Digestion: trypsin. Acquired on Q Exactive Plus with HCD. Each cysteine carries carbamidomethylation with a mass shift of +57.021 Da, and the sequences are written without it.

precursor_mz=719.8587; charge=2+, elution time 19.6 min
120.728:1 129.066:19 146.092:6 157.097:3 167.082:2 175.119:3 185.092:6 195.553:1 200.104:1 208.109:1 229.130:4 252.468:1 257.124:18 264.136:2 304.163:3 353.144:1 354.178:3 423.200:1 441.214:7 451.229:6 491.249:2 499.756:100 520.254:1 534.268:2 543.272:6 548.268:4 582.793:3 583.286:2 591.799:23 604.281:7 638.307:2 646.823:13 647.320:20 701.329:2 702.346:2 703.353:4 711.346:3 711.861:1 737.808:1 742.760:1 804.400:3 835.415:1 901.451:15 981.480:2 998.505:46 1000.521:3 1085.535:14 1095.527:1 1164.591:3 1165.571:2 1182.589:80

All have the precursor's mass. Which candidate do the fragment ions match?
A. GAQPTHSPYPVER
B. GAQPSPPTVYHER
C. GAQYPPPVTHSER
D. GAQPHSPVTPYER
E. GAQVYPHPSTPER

B (GAQPSPPTVYHER). Ion types: b and y; matched: 9 for A, 17 for B, 7 for C, 9 for D and 6 for E.

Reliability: 99%
Matched peaks:
* 129.066 = b2
* 157.097 = internal PS-CO
* 167.082 = internal PS-H2O
* 175.119 = y1
* 185.092 = internal PS
* 200.104 = internal AQ
* 229.130 = a3
* 257.124 = b3
* 304.163 = y2
* 354.178 = b4
* 423.200 = b5-H2O
* 441.214 = b5
* 451.229 = y7++
* 491.249 = y8-NH3++
* 499.756 = y8++
* 520.254 = b6-H2O
* 534.268 = y9-H2O++
* 543.272 = y9++
* 582.793 = y10-H2O++
* 583.286 = y10-NH3++
* 591.799 = y10++
* 604.281 = y4
* 646.823 = y11-H2O++
* 647.320 = y11-NH3++
* 703.353 = y5
* 711.346 = precursor-NH3++
* 804.400 = y6
* 901.451 = y7
* 998.505 = b10
* 1085.535 = y9
* 1164.591 = y10-H2O
* 1165.571 = y10-NH3
* 1182.589 = y10